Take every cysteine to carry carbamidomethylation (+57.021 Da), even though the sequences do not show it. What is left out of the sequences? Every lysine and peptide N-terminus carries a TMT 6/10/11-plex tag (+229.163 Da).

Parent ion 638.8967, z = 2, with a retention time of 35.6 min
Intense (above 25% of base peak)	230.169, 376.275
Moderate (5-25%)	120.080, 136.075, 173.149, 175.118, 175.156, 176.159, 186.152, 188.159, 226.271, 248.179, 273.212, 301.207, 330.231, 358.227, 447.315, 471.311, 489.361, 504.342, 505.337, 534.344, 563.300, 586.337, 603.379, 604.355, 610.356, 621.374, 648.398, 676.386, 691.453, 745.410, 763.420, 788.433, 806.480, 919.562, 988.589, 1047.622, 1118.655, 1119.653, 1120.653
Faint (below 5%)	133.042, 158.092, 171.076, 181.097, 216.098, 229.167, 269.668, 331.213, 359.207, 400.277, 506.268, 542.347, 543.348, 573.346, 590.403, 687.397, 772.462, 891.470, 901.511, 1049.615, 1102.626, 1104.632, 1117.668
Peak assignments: y1+ (376.275), y2+ (489.361), y3+ (590.403), y4+ (691.453), y5+ (806.480), y6+ (919.562), b1+ (358.227), b2+ (471.311), b3+ (586.337), b5+ (788.433), b6+ (901.511), a1+ (330.231), tag ion (230.169)
First choice: QLDTTLK (near certain)
Molecular formula: C51[13C]8H103N11[15N]2O17
Calculated monoisotopic mass: 1275.7804 Da
Mass error: -1.2 ppm
Intensity explained: 40%
Backbone bonds with an ion: 6 of 6
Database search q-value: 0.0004
From protein: Guanine nucleotide exchange factor VAV2 (VAV2, P52735)

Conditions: The sample analysed here came from Homo sapiens. Experimental condition: strain: SaOS-2; material: osteosarcoma cells; tmt mix: MST4 overexpression and empty vector control, three replicates each. Proteolysis was carried out with trypsin. Instrument used: Orbitrap Fusion. Fragmentation used: HCD.